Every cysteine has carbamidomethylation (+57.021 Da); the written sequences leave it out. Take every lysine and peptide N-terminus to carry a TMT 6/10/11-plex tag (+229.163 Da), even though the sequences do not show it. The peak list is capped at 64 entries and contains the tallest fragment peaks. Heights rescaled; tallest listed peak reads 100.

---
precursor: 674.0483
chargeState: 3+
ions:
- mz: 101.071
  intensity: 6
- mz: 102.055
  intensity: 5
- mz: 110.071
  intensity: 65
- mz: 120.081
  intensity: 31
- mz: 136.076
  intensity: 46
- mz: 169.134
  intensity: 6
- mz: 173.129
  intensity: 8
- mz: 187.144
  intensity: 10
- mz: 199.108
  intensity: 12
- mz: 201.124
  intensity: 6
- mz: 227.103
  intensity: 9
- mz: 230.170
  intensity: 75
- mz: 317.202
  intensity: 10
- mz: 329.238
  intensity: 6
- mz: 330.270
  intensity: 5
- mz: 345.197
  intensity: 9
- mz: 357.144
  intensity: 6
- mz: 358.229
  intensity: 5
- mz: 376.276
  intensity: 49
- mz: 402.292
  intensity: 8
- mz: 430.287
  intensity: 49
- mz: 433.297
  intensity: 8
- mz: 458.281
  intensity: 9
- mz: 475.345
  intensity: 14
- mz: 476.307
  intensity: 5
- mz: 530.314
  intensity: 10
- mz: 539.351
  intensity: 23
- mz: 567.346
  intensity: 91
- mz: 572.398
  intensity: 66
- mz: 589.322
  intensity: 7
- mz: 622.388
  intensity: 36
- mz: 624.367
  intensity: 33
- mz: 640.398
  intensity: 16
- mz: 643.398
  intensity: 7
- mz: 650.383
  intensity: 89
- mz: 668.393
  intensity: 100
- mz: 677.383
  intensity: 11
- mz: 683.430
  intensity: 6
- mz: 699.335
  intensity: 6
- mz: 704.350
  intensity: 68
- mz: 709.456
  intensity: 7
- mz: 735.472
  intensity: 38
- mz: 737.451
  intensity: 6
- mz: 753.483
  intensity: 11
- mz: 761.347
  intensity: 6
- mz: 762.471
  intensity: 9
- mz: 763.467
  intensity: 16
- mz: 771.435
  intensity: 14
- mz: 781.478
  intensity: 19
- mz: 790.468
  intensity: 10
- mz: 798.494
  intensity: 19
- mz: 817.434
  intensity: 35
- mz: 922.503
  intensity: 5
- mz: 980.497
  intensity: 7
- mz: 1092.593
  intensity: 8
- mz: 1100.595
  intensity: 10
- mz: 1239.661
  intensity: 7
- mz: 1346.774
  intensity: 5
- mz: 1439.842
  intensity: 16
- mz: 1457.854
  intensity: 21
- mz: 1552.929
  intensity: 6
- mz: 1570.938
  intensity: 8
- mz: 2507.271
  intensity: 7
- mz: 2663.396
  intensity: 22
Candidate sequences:
* SLHTLFGDKLCTVA (prob. 99%)
Mods: only the fixed ones
Calculated monoisotopic mass: 2019.1229 Da
Error: +0.1 ppm
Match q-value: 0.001
Species: Homo sapiens
Specificity: one end was not made by the enzyme
Peak identities:
m/z 1092.59: y8
m/z 1239.66: y9
m/z 317.20: b1
m/z 430.29: b2
m/z 567.35: b3
m/z 668.39: b4
m/z 781.48: b5
m/z 1100.60: b8
m/z 1457.85: b9
m/z 1570.94: b10
m/z 650.38: b4-H2O
m/z 763.47: b5-H2O
m/z 1439.84: b9-H2O
m/z 1552.93: b10-H2O
m/z 402.29: a2
m/z 539.35: a3
m/z 640.40: a4
m/z 753.48: a5
m/z 173.13: int TV-CO
m/z 201.12: int TV
m/z 530.31: int GDK
m/z 643.40: int GDKL
m/z 677.38: int FGDK
m/z 110.07: Imm-H
m/z 120.08: Imm-F
m/z 230.17: intact tag

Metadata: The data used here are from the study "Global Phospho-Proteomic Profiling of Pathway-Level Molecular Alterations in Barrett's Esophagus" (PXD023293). The sample was obtained from Homo sapiens. Experimental condition: material: esophageal biopsy; multiplexed: Barrett's esophagus, paired adjacent normal and non-Barrett's control biopsies. Protein digestion was performed with trypsin. Recorded on Q Exactive HF-X. Fragment m/z values are singly charged equivalents where a charge could be assigned, and as recorded otherwise.